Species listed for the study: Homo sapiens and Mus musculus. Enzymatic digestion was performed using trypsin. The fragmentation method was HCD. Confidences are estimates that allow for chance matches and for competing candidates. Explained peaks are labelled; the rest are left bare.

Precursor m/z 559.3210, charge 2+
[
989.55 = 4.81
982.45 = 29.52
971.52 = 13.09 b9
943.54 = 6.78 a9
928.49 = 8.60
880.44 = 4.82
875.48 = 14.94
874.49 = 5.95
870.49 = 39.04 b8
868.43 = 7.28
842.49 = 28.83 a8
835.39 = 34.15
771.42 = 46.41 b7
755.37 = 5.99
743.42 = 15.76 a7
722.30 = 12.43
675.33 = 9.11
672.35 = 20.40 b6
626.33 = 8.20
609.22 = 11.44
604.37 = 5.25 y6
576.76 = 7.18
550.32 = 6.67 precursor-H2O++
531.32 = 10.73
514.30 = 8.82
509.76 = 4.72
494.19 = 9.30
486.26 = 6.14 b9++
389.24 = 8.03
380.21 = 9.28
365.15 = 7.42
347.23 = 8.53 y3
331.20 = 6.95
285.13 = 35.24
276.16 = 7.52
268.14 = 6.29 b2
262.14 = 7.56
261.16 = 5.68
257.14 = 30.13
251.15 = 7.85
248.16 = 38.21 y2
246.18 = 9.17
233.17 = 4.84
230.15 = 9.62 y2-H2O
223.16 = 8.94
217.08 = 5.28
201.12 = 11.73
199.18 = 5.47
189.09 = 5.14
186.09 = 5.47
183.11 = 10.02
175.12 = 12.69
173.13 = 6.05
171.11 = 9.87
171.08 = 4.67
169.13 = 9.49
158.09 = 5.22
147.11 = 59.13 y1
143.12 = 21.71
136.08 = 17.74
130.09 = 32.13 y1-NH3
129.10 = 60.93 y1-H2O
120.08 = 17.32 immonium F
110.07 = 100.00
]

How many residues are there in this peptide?
10 amino acid residues.

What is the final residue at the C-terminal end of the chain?
K, lysine.

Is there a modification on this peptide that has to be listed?
Yes. To be listed: cyclisation to pyroglutamate on the N-terminus.

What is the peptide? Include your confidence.
[-17.0265]-QRVFTGVVTK
Chance of being right: 99%

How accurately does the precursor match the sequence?
Compared with the calculated m/z (559.3218), the error amounts to -1.5 ppm.